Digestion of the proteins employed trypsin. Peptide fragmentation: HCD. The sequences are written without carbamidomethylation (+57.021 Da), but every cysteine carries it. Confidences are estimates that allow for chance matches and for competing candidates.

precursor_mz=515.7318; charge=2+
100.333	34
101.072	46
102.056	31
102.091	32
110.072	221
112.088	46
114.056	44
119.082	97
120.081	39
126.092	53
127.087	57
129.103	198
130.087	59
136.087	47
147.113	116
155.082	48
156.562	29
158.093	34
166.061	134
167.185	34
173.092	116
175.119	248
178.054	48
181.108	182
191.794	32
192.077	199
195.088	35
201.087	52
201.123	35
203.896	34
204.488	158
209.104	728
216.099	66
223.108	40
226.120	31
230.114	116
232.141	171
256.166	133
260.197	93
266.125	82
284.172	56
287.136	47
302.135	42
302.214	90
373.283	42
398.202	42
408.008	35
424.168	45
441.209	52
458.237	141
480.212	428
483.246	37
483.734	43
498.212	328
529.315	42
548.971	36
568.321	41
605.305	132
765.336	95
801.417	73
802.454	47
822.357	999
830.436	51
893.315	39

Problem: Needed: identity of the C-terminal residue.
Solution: Arginine (R).

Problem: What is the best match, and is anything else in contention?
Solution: AHGCFPEGR, probability 0.99

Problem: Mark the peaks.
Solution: 822.357 [y7] | 209.104 [b2] | 480.212 [y8^2] | 175.119 [y1] | 110.072 [imm(H)] | 181.108 [a2] | 232.141 [y2] | 458.237 [y4] | 605.305 [y5] | 765.336 [y6] | 266.125 [b3] | 441.209 [y4-NH3] | 112.088 [imm(R-NH3)] | 120.081 [imm(F)] | 195.088 [int(HG)] | 158.093 [y1-NH3] | 102.056 [imm(E)]

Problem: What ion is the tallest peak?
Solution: You are looking at y7 at m/z 822.357, which corresponds to the last 7 residues (GCFPEGR), charge 1+.

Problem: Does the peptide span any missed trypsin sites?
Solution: Zero missed sites.

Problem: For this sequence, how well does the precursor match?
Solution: Error +3.9 ppm vs. calculated m/z 515.7298.